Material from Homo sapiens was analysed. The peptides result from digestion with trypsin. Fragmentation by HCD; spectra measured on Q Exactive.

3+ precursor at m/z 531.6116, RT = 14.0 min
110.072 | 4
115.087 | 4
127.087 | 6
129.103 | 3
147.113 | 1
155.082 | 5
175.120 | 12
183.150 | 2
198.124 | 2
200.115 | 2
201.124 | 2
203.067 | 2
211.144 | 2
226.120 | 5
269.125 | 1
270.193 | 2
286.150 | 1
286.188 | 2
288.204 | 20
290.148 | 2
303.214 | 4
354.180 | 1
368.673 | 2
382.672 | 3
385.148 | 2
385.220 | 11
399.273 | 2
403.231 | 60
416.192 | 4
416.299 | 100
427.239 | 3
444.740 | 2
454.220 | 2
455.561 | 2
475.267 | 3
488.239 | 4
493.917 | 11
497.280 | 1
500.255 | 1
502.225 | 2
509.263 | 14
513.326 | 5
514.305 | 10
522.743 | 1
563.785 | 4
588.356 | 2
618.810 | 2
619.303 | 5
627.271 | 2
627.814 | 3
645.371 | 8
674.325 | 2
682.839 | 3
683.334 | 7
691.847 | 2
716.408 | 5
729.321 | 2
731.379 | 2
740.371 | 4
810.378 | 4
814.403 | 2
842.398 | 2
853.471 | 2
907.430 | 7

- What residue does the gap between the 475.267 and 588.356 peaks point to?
  With a residue mass of 113.084, leucine or isoleucine (L/I) matches the gap of 113.089.

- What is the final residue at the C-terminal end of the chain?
  R, that is, arginine.

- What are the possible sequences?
  LPQQTGDHAGIK(cam)DR
Match confidence: 0.90

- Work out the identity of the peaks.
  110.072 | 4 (H immonium)
115.087 | 4 (?)
127.087 | 6 (?)
129.103 | 3 (?)
147.113 | 1 (?)
155.082 | 5 (?)
175.120 | 12 (y1)
183.150 | 2 (a2)
198.124 | 2 (?)
200.115 | 2 (?)
201.124 | 2 (?)
203.067 | 2 (?)
211.144 | 2 (b2)
226.120 | 5 (?)
269.125 | 1 (?)
270.193 | 2 (?)
286.150 | 1 (?)
286.188 | 2 (?)
288.204 | 20 (?)
290.148 | 2 (y2)
303.214 | 4 (?)
354.180 | 1 (?)
368.673 | 2 (?)
382.672 | 3 (?)
385.148 | 2 (?)
385.220 | 11 (?)
399.273 | 2 (?)
403.231 | 60 (?)
416.192 | 4 (?)
416.299 | 100 (?)
427.239 | 3 (y7++)
444.740 | 2 (?)
454.220 | 2 (?)
455.561 | 2 (?)
475.267 | 3 (y3)
488.239 | 4 (?)
493.917 | 11 (y13+++)
497.280 | 1 (?)
500.255 | 1 (?)
502.225 | 2 (?)
509.263 | 14 (?)
513.326 | 5 (?)
514.305 | 10 (?)
522.743 | 1 (?)
563.785 | 4 (y10++)
588.356 | 2 (y4)
618.810 | 2 (y11-H2O++)
619.303 | 5 (y11-NH3++)
627.271 | 2 (?)
627.814 | 3 (y11++)
645.371 | 8 (y5)
674.325 | 2 (?)
682.839 | 3 (y12-H2O++)
683.334 | 7 (y12-NH3++)
691.847 | 2 (y12++)
716.408 | 5 (y6)
729.321 | 2 (?)
731.379 | 2 (y13-H2O++)
740.371 | 4 (b7)
810.378 | 4 (?)
814.403 | 2 (?)
842.398 | 2 (?)
853.471 | 2 (y7)
907.430 | 7 (?)